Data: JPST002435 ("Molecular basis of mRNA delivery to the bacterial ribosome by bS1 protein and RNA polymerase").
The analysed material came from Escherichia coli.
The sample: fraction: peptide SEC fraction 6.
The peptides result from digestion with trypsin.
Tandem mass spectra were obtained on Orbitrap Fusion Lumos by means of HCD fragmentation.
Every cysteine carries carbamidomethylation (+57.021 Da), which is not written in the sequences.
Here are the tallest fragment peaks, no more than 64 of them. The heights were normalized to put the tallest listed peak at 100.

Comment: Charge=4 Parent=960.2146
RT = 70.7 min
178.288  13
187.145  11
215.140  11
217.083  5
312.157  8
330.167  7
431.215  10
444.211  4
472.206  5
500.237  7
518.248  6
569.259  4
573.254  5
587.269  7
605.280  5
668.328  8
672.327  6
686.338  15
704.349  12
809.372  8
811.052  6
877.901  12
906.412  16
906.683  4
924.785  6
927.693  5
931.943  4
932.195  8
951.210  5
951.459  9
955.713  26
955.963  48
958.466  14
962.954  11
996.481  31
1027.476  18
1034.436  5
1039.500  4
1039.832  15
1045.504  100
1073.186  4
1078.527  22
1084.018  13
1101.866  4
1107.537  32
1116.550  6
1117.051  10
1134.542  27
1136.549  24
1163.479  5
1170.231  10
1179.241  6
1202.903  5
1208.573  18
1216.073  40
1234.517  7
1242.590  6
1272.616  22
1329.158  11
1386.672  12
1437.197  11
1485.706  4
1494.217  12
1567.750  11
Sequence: ITDTSSVFNTDLLYTIELGHGLNVAECMAHSAMAR
Confidence in the match: confident
Modified residues: only the fixed ones; Calculated mass: 3836.8172 Da; Mass error: +3.2 ppm; Protein match: Fumarate reductase flavoprotein subunit (frdA, P00363); Residues whose order the peaks leave open: G21-V24, C27-A29, S31-R35
Peak assignments: 672.33 y6 | 1034.44 y9 +CMA | 1163.48 y10 +E | 1234.52 y11 +A | 809.37 y15^2 | 877.90 y16^2 +H | 906.41 y17^2 +G | 962.95 y18^2 +L | 1027.48 y19^2 +E | 1084.02 y20^2 +I | 1134.54 y21^2 +T | 1216.07 y22^2 +Y | 811.05 y22^3 | 1272.62 y23^2 +L | 1329.16 y24^2 +L | 1386.67 y25^2 +D | 924.79 y25^3 | 1437.20 y26^2 +T | 958.47 y26^3 | 1494.22 y27^2 +N | 996.48 y27^3 | 1567.75 y28^2 +F | 1045.50 y28^3 | 1078.53 y29^3 +V | 1107.54 y30^3 +S | 1136.55 y31^3 +S | 1170.23 y32^3 +T | 1208.57 y33^3 +D | 906.68 y33^4 | 931.94 y34^4 +T | 215.14 b2 +IT | 330.17 b3 +D | 431.22 b4 +T | 518.25 b5 +S | 605.28 b6 +S | 704.35 b7 +V | 1101.87 b30^3 | 1485.71 y27-NH3^2 | 312.16 b3-H2O | 500.24 b5-H2O | 587.27 b6-H2O | 686.34 b7-H2O | 187.15 a2 | 955.71 parent-H2O^4 | 955.96 parent-NH3^4 | 217.08 int(TD) | 444.21 int(NTDL) | 932.20 y34^4 13C